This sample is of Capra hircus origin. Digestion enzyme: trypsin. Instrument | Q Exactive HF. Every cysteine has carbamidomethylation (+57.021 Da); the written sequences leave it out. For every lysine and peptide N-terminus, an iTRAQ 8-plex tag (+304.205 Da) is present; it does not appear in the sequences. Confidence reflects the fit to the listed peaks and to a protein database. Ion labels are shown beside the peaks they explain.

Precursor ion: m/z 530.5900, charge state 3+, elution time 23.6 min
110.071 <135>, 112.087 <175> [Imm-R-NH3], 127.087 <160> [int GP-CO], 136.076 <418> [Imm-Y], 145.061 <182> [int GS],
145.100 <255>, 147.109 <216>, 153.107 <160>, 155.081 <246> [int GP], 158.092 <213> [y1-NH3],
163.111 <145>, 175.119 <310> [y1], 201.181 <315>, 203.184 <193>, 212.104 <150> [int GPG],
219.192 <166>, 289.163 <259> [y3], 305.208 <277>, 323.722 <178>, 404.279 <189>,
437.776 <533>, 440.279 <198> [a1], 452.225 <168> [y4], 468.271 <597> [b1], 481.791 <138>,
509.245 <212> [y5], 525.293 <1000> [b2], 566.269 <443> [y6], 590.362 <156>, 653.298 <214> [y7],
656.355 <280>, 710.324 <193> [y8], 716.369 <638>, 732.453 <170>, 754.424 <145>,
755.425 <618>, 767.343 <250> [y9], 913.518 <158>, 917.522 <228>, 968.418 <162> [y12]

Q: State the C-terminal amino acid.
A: R = arginine.

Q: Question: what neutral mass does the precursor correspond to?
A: Subtract 1.00728 from the m/z and multiply the result by 3: 1588.748 Da.

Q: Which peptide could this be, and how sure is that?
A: YGPGGSGGSGGYGGR
Confidence: 0.99

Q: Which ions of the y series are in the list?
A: y1, y3, y4, y5, y6, y7, y8, y9 and y12.

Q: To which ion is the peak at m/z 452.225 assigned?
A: That's y4 at m/z 452.225, in other words the last 4 residues (YGGR), charge 1+.

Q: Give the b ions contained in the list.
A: b1 and b2.

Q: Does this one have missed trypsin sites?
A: Count: 0.